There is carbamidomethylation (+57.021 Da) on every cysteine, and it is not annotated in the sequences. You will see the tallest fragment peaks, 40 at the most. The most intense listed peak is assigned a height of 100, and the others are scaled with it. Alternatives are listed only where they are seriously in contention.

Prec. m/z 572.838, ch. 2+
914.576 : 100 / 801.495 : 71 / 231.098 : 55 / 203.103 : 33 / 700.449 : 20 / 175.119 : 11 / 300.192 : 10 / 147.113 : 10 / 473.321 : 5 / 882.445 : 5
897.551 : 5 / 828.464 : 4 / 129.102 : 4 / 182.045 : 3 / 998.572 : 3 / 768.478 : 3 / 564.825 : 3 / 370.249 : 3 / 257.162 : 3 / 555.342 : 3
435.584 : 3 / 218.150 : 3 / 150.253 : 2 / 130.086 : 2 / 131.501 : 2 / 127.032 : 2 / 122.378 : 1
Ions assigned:
147.113 y1
218.150 y2
473.321 y4
700.449 y6
801.495 y7
914.576 y8
231.098 b2
828.464 b7
998.572 b9
129.102 y1-H2O
130.086 y1-NH3
300.192 y3-NH3
897.551 y8-NH3
203.103 a2
Sequence: TELTNLRVAK
Chance of being right: 99%
Could also be: n/a
Chemical formula: C49H89N15O16
Calculated monoisotopic mass: 1143.6612 Da
Share of listed intensity explained: 88%
Bond coverage: 7 of 9
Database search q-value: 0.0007
Neutral mass: 1143.661 Da
Residues whose order the peaks leave open: T1-E2, N5-L6

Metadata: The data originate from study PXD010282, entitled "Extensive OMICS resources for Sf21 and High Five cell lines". Organisms in this study: Spodoptera frugiperda and Trichoplusia ni. Sample conditions: strain: High Five; material: cells; extract: tryptic peptides, high pH reversed-phase prefractionated; method: MaxQuant Andromeda peak list, HCD FTMS. Protein cleavage by trypsin. Peaks come from MaxQuant's processed lists, in which most multiply charged fragments are given as 1+.